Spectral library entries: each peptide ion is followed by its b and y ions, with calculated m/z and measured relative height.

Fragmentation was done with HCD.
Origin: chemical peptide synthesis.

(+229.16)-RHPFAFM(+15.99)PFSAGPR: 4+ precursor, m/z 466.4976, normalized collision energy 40
<pre>
175.119[14] = y1
262.169[3] = b2^2
272.172[4] = y2
310.695[3] = b3^2
329.193[9] = y3
384.229[27] = b4^2
386.271[6] = b1
400.230[16] = y4
419.748[80] = b5^2
487.262[59] = y5
493.282[100] = b6^2
523.330[2] = b2
566.800[12] = b7^2
634.331[7] = y6
731.383[9] = y7
732.376[4] = b10^2
767.451[1] = b4
838.489[7] = b5
985.557[3] = b6
</pre>

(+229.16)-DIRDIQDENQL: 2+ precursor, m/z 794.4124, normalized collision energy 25
<pre>
260.160[9] = y2
345.197[50] = b1
374.203[8] = y3
458.281[3] = b2
485.780[10] = b6^2
503.246[5] = y4
543.293[100] = b7^2
607.814[26] = b8^2
614.382[5] = b3
618.273[3] = y5
664.836[29] = b9^2
728.865[99] = b10^2
746.332[3] = y6
842.493[3] = b5
859.416[12] = y7
970.552[5] = b6
1085.579[10] = b7
1214.621[5] = b8
1243.628[26] = y10
1328.664[8] = b9
</pre>

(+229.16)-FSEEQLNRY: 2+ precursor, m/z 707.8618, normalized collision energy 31
<pre>
338.182[11] = y2
377.239[23] = b1
464.271[19] = b2
565.309[27] = y4
593.313[54] = b3
617.325[67] = b8^2
693.368[62] = y5
722.356[75] = b4
822.410[65] = y6
850.414[100] = b5
951.453[17] = y7
963.498[66] = b6
1038.485[92] = y8
1077.541[42] = b7
</pre>

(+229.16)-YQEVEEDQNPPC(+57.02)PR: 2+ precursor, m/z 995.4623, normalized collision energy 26
<pre>
272.172[7] = y2
393.234[17] = b1
521.292[13] = b2
626.308[56] = y5
650.335[24] = b3
740.351[8] = y6
749.403[19] = b4
868.409[95] = y7
878.446[20] = b5
983.436[26] = y8
1007.488[22] = b6
1112.479[17] = y9
1122.515[100] = b7
1241.521[20] = y10
1250.574[17] = b8
1340.590[24] = y11
1364.617[82] = b9
1461.670[6] = b10
1469.633[20] = y12
1597.691[19] = y13
1718.753[6] = b12
</pre>

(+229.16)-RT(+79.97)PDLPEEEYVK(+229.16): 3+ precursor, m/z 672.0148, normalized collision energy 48
<pre>
193.639[31] = b1^2
284.146[40] = b2^2
376.276[100] = y1
386.271[16] = b1
390.186[43] = b4^2
446.728[1] = b5^2
475.344[45] = y2
638.407[18] = y3
767.450[7] = y4
779.365[3] = b4
896.493[5] = y5
1025.535[3] = y6
1122.588[3] = y7
</pre>

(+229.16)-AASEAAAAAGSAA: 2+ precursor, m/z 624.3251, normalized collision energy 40
<pre>
161.092[14] = y2
248.124[2] = y3
301.207[6] = b1
372.244[7] = b2
459.276[7] = b3
588.319[43] = b4
659.356[97] = b5
730.393[100] = b6
801.430[54] = b7
872.468[19] = b8
943.505[3] = b9
1000.526[2] = b10
</pre>

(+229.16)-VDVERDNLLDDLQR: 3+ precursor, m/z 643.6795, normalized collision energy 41
<pre>
175.119[85] = y1
303.178[11] = y2
329.239[15] = b1
414.742[7] = b5^2
416.262[99] = y3
444.266[74] = b2
472.256[20] = b6^2
493.767[1] = y8^2
529.277[27] = b7^2
531.289[60] = y4
543.334[31] = b3
585.819[22] = b8^2
629.331[11] = y10^2
642.361[11] = b9^2
646.315[32] = y5
672.377[30] = b4
693.852[2] = y11^2
699.875[45] = b10^2
743.386[25] = y12^2
757.388[100] = b11^2
759.400[30] = y6
800.900[6] = y13^2
813.930[5] = b12^2
872.484[11] = y7
877.960[7] = b13^2
943.505[1] = b6
986.527[16] = y8
1057.548[1] = b7
1101.553[10] = y9
1170.632[2] = b8
1513.770[2] = b11
</pre>

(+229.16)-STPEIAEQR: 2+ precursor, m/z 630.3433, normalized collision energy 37
<pre>
175.119[47] = y1
303.178[84] = y2
317.202[35] = b1
418.250[47] = b2
421.722[2] = y7^2
432.220[4] = y3
503.257[9] = y4
515.303[1] = b3
616.341[46] = y5
644.345[100] = b4
745.384[5] = y6
757.429[52] = b5
828.466[48] = b6
842.437[72] = y7
943.484[22] = y8
957.509[52] = b7
1085.568[18] = b8
</pre>

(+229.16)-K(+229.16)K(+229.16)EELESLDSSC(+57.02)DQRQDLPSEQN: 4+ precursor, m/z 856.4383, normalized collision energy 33
<pre>
133.061[12] = y1
261.119[10] = y2
390.162[1] = y3
482.304[1] = b6^3
511.315[1] = b7^3
537.368[3] = b3^2
549.010[1] = b8^3
574.247[27] = y5
587.352[7] = b9^3
601.889[6] = b4^2
616.362[2] = b10^3
658.431[2] = b5^2
687.331[2] = y6
722.953[7] = b6^2
737.059[2] = b13^3
766.469[3] = b7^2
823.011[2] = b8^2
831.779[4] = b15^3
874.465[2] = b16^3
880.524[20] = b9^2
912.807[100] = b17^3
924.040[2] = b10^2
950.502[42] = b18^3
967.556[1] = b11^2
982.853[1] = b19^3
1011.864[6] = b20^3
1054.878[10] = b21^3
1097.564[2] = b22^3
1105.085[14] = b13^2
</pre>

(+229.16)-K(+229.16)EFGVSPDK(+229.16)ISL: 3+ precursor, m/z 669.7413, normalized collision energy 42
<pre>
132.102[4] = y1
219.134[9] = y2
294.218[13] = b1^2
345.242[10] = y4^2
358.739[67] = b2^2
432.273[33] = b3^2
451.281[4] = y6^2
460.784[100] = b4^2
510.318[48] = b5^2
544.332[3] = y8^2
553.834[42] = b6^2
587.428[14] = b1
602.361[1] = b7^2
659.874[49] = b8^2
689.476[38] = y4
716.471[12] = b2
804.503[9] = y5
838.503[4] = b9^2
863.539[11] = b3
901.556[30] = y6
920.561[21] = b4
988.588[17] = y7
1019.629[14] = b5
1087.656[3] = y8
1106.661[13] = b6
1144.677[6] = y9
1291.746[3] = y10
1318.741[8] = b8
1420.788[2] = y11
</pre>

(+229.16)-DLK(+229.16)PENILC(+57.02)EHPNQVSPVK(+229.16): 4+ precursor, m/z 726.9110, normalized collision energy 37
<pre>
286.702[6] = y3^2
330.218[2] = y4^2
345.197[12] = b1
376.276[43] = y1
408.273[19] = b3^2
456.800[1] = b4^2
458.281[4] = b2
475.344[10] = y2
521.321[12] = b5^2
549.329[8] = y8^2
572.397[87] = y3
578.342[31] = b6^2
603.331[21] = b11^3
634.884[43] = b7^2
635.682[3] = b12^3
659.429[100] = y4
673.696[29] = b13^3
691.426[43] = b8^2
716.382[31] = b14^3
749.405[11] = b15^3
758.497[29] = y5
762.396[2] = y11^2
771.442[32] = b9^2
778.416[4] = b16^3
815.539[11] = b3
818.938[1] = y12^2
835.963[69] = b10^2
854.149[1] = y18^3
875.480[1] = y13^2
886.556[11] = y6
904.492[26] = b11^2
932.501[2] = y14^2
997.022[1] = y15^2
1000.599[6] = y7
1010.040[2] = b13^2
1041.635[2] = b5
1045.549[3] = y16^2
1074.070[1] = b14^2
1097.652[13] = y8
1155.677[3] = b6
1268.761[2] = b7
1381.846[3] = b8
1670.919[4] = b10
</pre>